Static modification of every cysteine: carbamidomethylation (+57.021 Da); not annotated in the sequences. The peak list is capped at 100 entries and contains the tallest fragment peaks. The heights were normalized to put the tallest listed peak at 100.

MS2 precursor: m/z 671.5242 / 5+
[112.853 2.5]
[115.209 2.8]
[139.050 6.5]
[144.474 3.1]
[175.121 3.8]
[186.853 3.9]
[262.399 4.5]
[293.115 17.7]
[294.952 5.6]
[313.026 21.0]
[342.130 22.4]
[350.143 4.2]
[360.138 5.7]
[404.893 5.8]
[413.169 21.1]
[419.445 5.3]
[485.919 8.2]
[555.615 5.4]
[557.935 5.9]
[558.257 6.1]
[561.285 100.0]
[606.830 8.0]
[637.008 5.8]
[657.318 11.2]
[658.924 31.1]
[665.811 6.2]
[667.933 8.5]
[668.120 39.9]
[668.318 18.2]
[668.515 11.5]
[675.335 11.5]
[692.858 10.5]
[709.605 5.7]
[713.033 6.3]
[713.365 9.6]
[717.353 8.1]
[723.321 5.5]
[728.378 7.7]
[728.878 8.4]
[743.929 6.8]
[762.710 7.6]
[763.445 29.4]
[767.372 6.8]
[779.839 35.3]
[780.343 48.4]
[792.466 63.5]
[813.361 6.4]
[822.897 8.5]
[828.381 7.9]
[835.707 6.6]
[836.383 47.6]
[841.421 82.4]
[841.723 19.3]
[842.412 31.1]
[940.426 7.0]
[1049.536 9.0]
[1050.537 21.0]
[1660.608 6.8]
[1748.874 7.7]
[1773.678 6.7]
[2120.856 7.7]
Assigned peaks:
* 175.121 = y1
* 404.893 = y10 3+
* 485.919 = y13 3+
* 558.257 = b14 3+
* 561.285 = y15 3+
* 606.830 = y10 2+
* 657.318 = b17 3+
* 665.811 = b11 2+
* 667.933 = precursor-H2O 5+
* 668.120 = precursor-NH3 5+
* 668.318 = precursor-NH3 5+ M+1
* 668.515 = precursor-NH3 5+ M+2
* 675.335 = y18 3+
* 692.858 = y12 2+
* 713.033 = y19 3+
* 713.365 = y19 3+ M+1
* 723.321 = b12 2+
* 728.378 = y13 2+
* 728.878 = y13 2+ M+1
* 780.343 = b13 2+
* 828.381 = b14-NH3 2+
* 841.421 = y15 2+
* 940.426 = b8-NH3
First choice: QKQKADEEEMLDNLPEAGDSRVHNSTQKR
How sure: 90%
Other candidates: n/a
Formula: C136H225N45O52S
Bond coverage: 9 of 28
Protein: Ubiquitin-conjugating enzyme E2 T (UBE2T, Q9NPD8)
Position in protein: 153-181

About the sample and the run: Origin (species): Homo sapiens. The protease here was trypsin. MS/MS fragmentation: HCD.